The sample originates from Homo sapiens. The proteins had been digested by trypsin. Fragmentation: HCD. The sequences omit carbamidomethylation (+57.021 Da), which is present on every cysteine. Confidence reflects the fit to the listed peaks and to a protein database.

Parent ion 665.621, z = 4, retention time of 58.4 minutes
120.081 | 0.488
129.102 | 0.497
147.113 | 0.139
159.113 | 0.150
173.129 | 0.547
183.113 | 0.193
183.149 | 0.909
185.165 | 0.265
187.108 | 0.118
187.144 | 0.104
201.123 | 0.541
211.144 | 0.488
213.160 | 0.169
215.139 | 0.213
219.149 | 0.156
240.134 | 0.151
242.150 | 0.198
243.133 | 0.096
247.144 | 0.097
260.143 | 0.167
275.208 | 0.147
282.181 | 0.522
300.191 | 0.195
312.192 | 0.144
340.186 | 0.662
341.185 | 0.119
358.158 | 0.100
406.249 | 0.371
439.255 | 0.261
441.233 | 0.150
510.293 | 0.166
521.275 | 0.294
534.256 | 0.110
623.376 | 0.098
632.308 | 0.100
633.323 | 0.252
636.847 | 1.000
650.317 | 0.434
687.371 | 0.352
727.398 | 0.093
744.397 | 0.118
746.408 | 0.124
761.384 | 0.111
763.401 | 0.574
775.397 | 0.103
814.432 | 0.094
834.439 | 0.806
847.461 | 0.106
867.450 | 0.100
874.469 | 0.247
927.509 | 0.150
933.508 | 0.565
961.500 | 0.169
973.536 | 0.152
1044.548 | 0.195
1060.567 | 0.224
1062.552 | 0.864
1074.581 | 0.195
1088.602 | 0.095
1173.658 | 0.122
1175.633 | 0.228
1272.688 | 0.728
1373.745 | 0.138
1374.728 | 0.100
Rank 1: ISVIQKEEFVLTPIEVAIEDMKK [99%]
PTMs: none; Formula: C121H203N27O37S; Intensity explained: 87%; Protein: Dedicator of cytokinesis protein 8 (DOCK8, Q8NF50); Location: 1932-1954; Observed mass: 2658.455 Da; Stretches of unproven order: I1-S2, I4-E8
Assigned peaks: 147.11 y1+ | 275.21 y2+ | 406.25 y3+ | 521.28 y4+ | 650.32 y5+ | 763.40 y6+ | 834.44 y7+ | 933.51 y8+ | 1062.55 y9+ | 1175.63 y10+ | 1272.69 y11+ | 636.85 y11++ | 1373.75 y12+ | 687.37 y12++ | 201.12 b2+ | 300.19 b3+ | 927.51 b8+ | 1074.58 b9+ | 1173.66 b10+ | 129.10 y1-H2O+ | 632.31 y5-H2O+ | 1044.55 y9-H2O+ | 183.11 b2-H2O+ | 282.18 b3-H2O+ | 173.13 a2+ | 159.11 int. SV-CO | 183.15 int. PI-CO | 185.17 int. VI-CO | 187.11 int. SV | 187.14 int. LT-CO | 211.14 int. PI | 213.16 int. VI | 215.14 int. LT | 219.15 int. FV-CO | 242.15 int. IQ | 243.13 int. IE | 247.14 int. FV | 260.14 int. MK | 312.19 int. LTP | 340.19 int. PIE | 358.16 int. IED | 439.26 int. PIEV | 441.23 int. TPIE | 510.29 int. PIEVA | 534.26 int. KEEF | 623.38 int. PIEVAI | 120.08 F immonium